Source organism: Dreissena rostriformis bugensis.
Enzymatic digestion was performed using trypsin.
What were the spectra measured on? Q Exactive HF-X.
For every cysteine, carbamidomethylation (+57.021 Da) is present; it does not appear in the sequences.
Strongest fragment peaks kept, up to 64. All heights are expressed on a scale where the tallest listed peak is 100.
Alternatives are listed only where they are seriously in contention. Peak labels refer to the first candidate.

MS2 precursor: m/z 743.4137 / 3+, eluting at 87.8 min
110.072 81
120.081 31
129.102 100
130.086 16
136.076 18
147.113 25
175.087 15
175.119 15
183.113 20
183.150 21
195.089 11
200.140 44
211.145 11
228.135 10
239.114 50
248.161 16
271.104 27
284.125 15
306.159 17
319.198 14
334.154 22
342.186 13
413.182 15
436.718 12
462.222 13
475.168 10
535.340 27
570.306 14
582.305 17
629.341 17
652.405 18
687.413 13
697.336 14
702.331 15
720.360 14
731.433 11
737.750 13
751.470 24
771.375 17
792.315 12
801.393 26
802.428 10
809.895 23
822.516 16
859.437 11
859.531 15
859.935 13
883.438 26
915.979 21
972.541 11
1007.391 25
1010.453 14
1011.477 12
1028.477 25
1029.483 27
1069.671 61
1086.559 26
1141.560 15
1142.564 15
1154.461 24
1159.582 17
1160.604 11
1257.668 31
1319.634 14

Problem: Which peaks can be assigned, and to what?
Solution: y1 147.11, y2 248.16, y3 319.20, y7 731.43, y8 859.53, y10 1069.67, y10^2+ 535.34, b2 239.11, b5 570.31, b7 771.38, b8^2+ 436.72, b11 1159.58, y1-H2O 129.10, y1-NH3 130.09, b10-H2O 1028.48, b10-NH3 1029.48, b11-H2O 1141.56, b11-NH3 1142.56, p-NH3^3+ 737.75, int PIKEIA 652.41, immonium H 110.07, immonium F 120.08

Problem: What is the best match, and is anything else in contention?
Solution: HTIFASNTSSIPIKEIAVATK
Confidence in the match: 99%
Alternative assignments: -

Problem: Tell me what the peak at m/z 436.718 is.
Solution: mz=436.718; ion=b8^2+; description=the first 8 residues (HTIFASNT), charge 2+

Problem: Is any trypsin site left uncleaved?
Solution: Yes, 1; the enzyme did not cut after K14.

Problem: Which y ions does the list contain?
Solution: y1, y2, y3, y7, y8 and y10.